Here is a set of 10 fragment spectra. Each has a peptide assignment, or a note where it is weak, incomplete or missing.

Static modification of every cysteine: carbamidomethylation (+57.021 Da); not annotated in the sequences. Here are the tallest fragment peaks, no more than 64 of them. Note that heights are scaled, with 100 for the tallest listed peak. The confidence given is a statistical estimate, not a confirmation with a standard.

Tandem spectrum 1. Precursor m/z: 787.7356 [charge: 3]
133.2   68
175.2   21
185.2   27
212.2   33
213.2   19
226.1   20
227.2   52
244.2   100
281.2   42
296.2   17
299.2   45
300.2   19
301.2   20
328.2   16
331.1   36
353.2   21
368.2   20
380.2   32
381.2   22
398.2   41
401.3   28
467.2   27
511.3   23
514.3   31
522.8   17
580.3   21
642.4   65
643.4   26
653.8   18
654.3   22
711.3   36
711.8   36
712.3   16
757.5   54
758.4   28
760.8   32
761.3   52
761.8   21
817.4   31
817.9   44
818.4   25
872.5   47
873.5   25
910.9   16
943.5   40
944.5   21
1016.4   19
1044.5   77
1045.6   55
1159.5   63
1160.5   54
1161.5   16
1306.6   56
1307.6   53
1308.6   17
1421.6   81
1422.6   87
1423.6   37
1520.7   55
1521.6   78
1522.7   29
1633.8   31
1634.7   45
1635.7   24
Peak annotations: 175.2 y1 | 401.3 y3 | 514.3 y4 | 642.4 y5 | 757.5 y6 | 872.5 y7 | 943.5 y8 | 1044.5 y9 | 522.8 y9(2+) | 1159.5 y10 | 580.3 y10(2+) | 1306.6 y11 | 654.3 y11(2+) | 1421.6 y12 | 711.3 y12(2+) | 1520.7 y13 | 761.3 y13(2+) | 1633.8 y14 | 817.9 y14(2+) | 910.9 y16(2+) | 1016.4 y18(2+) | 244.2 b2 | 331.1 b3 | 643.4 y5+i | 758.4 y6+i | 873.5 y7+i | 944.5 y8+i | 1045.6 y9+i | 1160.5 y10+i | 1307.6 y11+i | 1422.6 y12+i
Rank 1: DQSPNSVIVDFDTADDKILLR
ID confidence: 0.99
Matched intensity: 58%; Protein match: Hemolysin-type calcium-binding region (Tery_1355, Q116A6)

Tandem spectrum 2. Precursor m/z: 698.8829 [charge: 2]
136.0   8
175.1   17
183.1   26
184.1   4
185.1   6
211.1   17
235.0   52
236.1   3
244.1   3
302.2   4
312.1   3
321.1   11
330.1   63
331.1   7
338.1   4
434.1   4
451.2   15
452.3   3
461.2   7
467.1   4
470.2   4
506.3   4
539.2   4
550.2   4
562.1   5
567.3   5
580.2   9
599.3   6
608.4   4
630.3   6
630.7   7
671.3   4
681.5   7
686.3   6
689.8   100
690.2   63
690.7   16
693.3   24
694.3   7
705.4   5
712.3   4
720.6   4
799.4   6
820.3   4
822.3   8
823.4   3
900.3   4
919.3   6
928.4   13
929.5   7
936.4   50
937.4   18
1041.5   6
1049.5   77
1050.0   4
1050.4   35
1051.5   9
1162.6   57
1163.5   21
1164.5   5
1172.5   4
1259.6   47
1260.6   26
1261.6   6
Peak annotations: 175.1 y1 | 338.1 y2 | 451.2 y3 | 580.2 y4 | 693.3 y5 | 822.3 y6 | 936.4 y7 | 1049.5 y8 | 1162.6 y9 | 1259.6 y10 | 630.3 y10(2+) | 235.0 b2 | 461.2 b4 | 321.1 y2-NH3 | 434.1 y3-NH3 | 562.1 y4-H2O | 919.3 y7-NH3 | 330.1 b3-H2O | 686.3 b6-H2O | 799.4 b7-H2O | 928.4 b8-H2O | 1041.5 b9-H2O | 689.8 precursor-H2O(2+) | 136.0 imm Y | 452.3 y3+i | 694.3 y5+i | 823.4 y6+i | 937.4 y7+i | 1163.5 y9+i | 1260.6 y10+i
Rank 1: HPLINELEIYR
ID confidence: 0.99
Matched intensity: 70%; Protein match: Homoserine dehydrogenase (Tery_4567, Q10W31)

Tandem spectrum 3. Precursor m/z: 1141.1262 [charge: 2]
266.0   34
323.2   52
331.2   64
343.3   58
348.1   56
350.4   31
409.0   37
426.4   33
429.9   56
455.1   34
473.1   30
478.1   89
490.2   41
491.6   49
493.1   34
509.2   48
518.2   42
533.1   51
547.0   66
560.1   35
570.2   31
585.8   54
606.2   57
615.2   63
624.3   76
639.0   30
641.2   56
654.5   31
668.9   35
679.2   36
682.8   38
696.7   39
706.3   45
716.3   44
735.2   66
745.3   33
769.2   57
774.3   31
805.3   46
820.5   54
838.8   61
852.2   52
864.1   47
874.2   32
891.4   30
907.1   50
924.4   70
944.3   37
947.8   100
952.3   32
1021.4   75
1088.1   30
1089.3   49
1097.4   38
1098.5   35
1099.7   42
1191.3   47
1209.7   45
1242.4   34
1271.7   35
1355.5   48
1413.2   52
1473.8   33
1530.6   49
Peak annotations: nothing assigned
Rank 1: VYNDLFSSLQQTVAQILLTK
ID confidence: 0.60
Competing matches: other [0.40]

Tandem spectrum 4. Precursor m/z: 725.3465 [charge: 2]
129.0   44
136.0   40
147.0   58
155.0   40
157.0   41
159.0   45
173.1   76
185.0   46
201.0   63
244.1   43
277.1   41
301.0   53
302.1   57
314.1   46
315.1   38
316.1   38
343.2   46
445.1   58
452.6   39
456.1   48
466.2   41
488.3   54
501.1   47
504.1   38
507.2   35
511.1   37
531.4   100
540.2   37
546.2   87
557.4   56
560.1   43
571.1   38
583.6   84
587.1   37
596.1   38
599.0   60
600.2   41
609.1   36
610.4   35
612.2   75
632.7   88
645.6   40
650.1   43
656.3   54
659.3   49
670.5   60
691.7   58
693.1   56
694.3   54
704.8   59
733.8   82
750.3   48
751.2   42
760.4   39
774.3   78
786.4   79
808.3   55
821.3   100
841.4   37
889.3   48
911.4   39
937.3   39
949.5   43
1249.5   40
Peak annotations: 147.0 y1 | 488.3 y4 | 750.3 y6 | 821.3 y7 | 949.5 y8 | 1249.5 y11 | 201.0 b2 | 316.1 b3 | 501.1 b5 | 129.0 y1-H2O | 173.1 a2
Rank 1: AEDGQQAFDIVEK
ID confidence: 0.99
Matched intensity: 18%; Protein match: Two component transcriptional regulator, LuxR family (Tery_4025, Q10XI1)

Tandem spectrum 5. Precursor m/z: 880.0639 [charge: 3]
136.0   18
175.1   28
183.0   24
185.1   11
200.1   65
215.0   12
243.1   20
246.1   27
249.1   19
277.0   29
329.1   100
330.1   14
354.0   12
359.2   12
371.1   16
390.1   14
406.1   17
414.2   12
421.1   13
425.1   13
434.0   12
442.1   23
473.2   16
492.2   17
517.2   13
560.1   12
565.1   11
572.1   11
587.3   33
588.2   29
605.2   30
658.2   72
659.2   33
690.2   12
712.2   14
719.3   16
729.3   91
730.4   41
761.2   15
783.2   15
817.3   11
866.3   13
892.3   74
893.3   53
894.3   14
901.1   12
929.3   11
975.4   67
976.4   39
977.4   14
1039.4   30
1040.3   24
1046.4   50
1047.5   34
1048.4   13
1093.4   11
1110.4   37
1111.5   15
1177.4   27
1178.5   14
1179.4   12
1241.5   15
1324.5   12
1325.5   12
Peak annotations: 175.1 y1 | 246.1 y2 | 359.2 y3 | 473.2 y4 | 587.3 y5 | 658.2 y6 | 729.3 y7 | 892.3 y8 | 1039.4 y9 | 1110.4 y10 | 1241.5 y11 | 200.1 b2 | 329.1 b3 | 442.1 b4 | 605.2 b5 | 817.3 b7 | 183.0 b2-NH3 | 425.1 b4-NH3 | 1046.4 b9-H2O | 414.2 a4 | 690.2 b12-H2O(2+) or a6 | 1093.4 y10-NH3 or a10 | 136.0 imm Y | 659.2 y6+i | 730.4 y7+i | 893.3 y8+i | 1040.3 y9+i | 1047.5 b9-H2O+i | 1111.5 y10+i
Rank 1: AQEIYIVCSGEM(+15.99)MAM(+15.99)YAANNIAR
ID confidence: 0.80
Competing matches: AQEIYIVCSGEMM(+15.99)AM(+15.99)YAANNIAR [0.15]
Protein match: Nitrogenase iron protein (nifH, O34106)

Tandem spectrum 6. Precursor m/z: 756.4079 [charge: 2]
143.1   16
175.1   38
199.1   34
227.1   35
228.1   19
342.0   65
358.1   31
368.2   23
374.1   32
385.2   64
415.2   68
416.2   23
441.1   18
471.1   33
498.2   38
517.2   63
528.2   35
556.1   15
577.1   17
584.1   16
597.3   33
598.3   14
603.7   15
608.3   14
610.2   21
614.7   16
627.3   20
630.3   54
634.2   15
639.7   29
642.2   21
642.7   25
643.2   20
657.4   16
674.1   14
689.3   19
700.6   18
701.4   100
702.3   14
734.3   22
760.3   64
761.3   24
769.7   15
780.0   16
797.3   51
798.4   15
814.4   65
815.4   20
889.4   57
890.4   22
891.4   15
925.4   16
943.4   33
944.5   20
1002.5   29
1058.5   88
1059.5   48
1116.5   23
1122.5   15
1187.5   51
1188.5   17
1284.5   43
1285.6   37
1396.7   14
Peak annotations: 175.1 y1 | 416.2 y3 | 517.2 y4 | 630.3 y5 | 701.4 y6 | 814.4 y7 | 943.4 y8 | 1058.5 y9 | 1187.5 y10 | 1284.5 y11 | 642.7 y11(2+) | 925.4 y8-H2O | 702.3 y6+i | 815.4 y7+i | 944.5 y8+i | 1059.5 y9+i | 1188.5 y10+i | 1285.6 y11+i
Rank 1: GGIPEDELALTLQR
ID confidence: 0.99
Matched intensity: 38%; Protein match: Uncharacterized protein (Tery_2426, Q112D1)

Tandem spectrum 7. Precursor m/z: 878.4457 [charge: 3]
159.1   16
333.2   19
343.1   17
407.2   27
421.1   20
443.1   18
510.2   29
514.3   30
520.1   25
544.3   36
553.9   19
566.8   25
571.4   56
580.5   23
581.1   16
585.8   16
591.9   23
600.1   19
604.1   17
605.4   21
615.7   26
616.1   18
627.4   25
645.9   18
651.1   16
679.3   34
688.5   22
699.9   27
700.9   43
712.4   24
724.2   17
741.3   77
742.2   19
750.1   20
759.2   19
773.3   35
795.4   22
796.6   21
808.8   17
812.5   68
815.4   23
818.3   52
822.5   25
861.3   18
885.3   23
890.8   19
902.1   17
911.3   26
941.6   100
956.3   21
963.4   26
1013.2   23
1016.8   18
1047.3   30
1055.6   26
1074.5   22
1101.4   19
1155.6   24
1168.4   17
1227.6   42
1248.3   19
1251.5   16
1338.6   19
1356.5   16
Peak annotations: 514.3 y4 | 571.4 y5 | 741.3 y7 | 812.5 y8 | 941.6 y9 | 911.3 b16(2+) | 159.1 imm W | 742.2 y7+i
Rank 1: EEWQQGQYESAATALEAGLGLLLR
ID confidence: 0.90
Matched intensity: 23%; Protein match: Heat shock protein DnaJ-like (Tery_5067, Q10UV3)

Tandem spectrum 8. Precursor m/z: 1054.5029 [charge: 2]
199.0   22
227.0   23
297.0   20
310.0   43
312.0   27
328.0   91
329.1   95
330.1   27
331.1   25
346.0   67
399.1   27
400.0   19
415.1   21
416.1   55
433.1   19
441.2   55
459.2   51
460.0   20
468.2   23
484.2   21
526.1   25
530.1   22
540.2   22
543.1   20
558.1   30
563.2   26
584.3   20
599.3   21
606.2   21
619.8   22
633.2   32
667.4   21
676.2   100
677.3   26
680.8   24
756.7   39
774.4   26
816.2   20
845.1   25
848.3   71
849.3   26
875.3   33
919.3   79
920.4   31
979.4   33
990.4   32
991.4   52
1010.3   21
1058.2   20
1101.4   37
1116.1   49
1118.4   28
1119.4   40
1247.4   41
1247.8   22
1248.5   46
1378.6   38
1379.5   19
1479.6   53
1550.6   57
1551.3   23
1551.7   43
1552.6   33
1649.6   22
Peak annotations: 329.1 y3 | 416.1 y4 | 563.2 y5 | 676.2 y6 | 848.3 y8 | 919.3 y9 | 1118.4 y11 | 1247.4 y12 | 1378.6 y13 | 1479.6 y14 | 1550.6 y15 | 1649.6 y16 | 346.0 b3 | 459.2 b4 | 558.1 b5 | 312.0 y3-NH3 | 399.1 y4-NH3 | 680.8 y13-H2O(2+) | 199.0 b2-H2O | 328.0 b3-H2O | 441.2 b4-H2O | 540.2 b5-H2O | 530.1 a5 | 990.4 y10 or b9 | 1101.4 b10-NH3 or y11-NH3 | 460.0 b4+i | 677.3 y6+i | 849.3 y8+i | 920.4 y9+i | 1379.5 y13+i
Rank 1: ESELVATMEQAAGDLFSPGR
ID confidence: 0.99
Matched intensity: 58%; Protein match: Ycf51-like protein (Tery_3998, Q10XK3)

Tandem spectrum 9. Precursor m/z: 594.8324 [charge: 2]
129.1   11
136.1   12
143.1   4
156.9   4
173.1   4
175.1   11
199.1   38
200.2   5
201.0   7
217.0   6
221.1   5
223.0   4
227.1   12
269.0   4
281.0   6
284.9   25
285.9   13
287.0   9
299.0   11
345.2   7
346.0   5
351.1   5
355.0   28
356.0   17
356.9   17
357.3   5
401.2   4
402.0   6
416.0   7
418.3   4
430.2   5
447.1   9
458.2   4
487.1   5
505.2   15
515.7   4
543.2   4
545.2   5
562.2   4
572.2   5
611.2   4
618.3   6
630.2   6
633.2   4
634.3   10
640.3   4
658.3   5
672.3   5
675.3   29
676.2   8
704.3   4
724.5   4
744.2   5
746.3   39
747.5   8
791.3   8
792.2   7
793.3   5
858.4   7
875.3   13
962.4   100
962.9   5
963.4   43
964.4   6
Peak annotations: 175.1 y1 | 418.3 y4 | 505.2 y5 | 618.3 y6 | 675.3 y7 | 746.3 y8 | 875.3 y9 | 962.4 y10 | 227.1 b2 | 401.2 y4-NH3 | 487.1 y5-H2O | 658.3 y7-NH3 | 199.1 a2 | 543.2 a6 | 676.2 y7+i | 747.5 y8+i
Rank 1: IISEAGISSGVR
ID confidence: 0.99
Matched intensity: 44%; Protein match: Alanine--tRNA ligase (alaS, Q10VG8)

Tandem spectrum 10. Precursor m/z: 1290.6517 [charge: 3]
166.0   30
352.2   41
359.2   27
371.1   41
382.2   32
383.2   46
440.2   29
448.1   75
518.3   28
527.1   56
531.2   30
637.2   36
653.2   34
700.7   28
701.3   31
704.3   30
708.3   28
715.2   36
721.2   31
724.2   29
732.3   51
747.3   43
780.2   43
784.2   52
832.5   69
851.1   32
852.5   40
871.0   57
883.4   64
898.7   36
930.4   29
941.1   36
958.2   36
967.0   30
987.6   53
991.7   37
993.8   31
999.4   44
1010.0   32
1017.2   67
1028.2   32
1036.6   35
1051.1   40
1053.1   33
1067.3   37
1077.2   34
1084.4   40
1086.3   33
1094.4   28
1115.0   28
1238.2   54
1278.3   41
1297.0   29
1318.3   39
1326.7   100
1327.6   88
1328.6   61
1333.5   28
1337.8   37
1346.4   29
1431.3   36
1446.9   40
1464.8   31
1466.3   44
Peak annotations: 448.1 y4 | 732.3 y7 | 1326.7 y13 | 1077.2 y22(2+) | 1084.4 b12 | 1094.4 b23(2+) | 1327.6 y13+i
Rank 1: AGVCLSTLGPGATNLM(+15.99)TGVADANLDGAPLVAITGQVGTDR
ID confidence: 0.60
Competing matches: other [0.40]

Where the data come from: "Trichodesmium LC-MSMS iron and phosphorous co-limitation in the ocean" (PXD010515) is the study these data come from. Species of origin: Trichodesmium erythraeum IMS101. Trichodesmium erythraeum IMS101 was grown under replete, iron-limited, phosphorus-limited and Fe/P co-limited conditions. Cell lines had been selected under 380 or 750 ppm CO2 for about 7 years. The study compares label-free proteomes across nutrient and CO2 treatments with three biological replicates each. Sample conditions: strain: IMS101. Peptides were generated by digestion with trypsin. Data were collected on Orbitrap Fusion. Fragment tolerance: 0.5 m/z.